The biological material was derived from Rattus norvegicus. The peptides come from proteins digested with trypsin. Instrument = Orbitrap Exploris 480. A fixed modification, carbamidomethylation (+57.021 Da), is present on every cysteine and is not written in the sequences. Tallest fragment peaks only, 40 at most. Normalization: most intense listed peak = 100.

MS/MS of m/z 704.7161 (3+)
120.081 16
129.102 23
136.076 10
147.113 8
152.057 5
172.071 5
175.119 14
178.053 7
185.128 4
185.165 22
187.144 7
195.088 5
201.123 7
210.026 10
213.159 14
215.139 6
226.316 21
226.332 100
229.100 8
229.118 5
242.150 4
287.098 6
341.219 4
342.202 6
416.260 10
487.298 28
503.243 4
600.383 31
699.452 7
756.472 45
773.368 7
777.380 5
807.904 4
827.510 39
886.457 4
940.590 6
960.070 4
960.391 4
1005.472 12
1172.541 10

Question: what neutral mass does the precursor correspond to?
Evaluating 3 × (m/z − 1.00728) gives 2111.126 Da.

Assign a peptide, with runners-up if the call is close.
VIESTQDLGNDLAGVLALQR
Confidence: 99%

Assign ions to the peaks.
y7 (756.472); y8 (827.510); y5 (600.383); y4 (487.298); a2 (185.165); b2 (213.159); y1 (175.119); b11 (1172.541); y3 (416.260); internal DL-CO (201.123); b7 (773.368); y6 (699.452); internal GND (287.098); y9 (940.590); b3 (342.202); internal GN (172.071); internal DL (229.118); internal LAGV (341.219); internal LA (185.128); b8 (886.457); internal LQ (242.150)

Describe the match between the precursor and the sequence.
The expected m/z is 704.7147, making the error +2.0 ppm.

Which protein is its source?
Spectrin beta chain, non-erythrocytic 2 (Sptbn2, Q9QWN8), residues 980 to 999.

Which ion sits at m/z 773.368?
You are looking at b7 at m/z 773.368, which corresponds to the first 7 residues (VIESTQD), charge 1+.

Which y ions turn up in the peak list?
y1, y3, y4, y5, y6, y7, y8 and y9.